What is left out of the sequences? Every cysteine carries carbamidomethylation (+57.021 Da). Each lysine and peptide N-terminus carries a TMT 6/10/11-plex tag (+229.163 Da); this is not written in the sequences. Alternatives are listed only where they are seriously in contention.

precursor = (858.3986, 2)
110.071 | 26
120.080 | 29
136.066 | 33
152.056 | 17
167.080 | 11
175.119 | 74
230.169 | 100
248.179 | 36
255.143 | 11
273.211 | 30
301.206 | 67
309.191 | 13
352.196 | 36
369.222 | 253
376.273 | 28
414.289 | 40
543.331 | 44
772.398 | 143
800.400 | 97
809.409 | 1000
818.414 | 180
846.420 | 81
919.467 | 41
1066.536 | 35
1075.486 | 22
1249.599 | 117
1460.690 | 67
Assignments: y1 at 175.119, y3 at 369.222, b1 at 301.206, b2 at 414.289, b3 at 543.331, b5 at 772.398, b6 at 919.467, b7 at 1066.536, y2-NH3 at 255.143, y3-NH3 at 352.196, y7-H3PO4 at 846.420, y9-H3PO4 at 1075.486, b9-H3PO4 at 1249.599, a1 at 273.211, p-H3PO4^2 at 809.409, imm. F at 120.080, tag ion at 230.169
ID: ALENDFFNS(+79.97)PPR
Match confidence: very high, 99%
PTMs: phosphorylation on S9
Calculated monoisotopic mass: 1714.7919 Da
Precursor error: -5.4 ppm
Share of listed intensity explained: 81%
Measured neutral mass: 1714.783 Da
Residues the ladder does not order: N4-D5, N8-S9

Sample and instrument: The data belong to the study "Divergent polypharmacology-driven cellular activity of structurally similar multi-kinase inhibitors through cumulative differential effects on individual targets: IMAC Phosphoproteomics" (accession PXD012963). Sample organism: Homo sapiens. Proteolytic enzyme: trypsin. Data acquired on Q Exactive.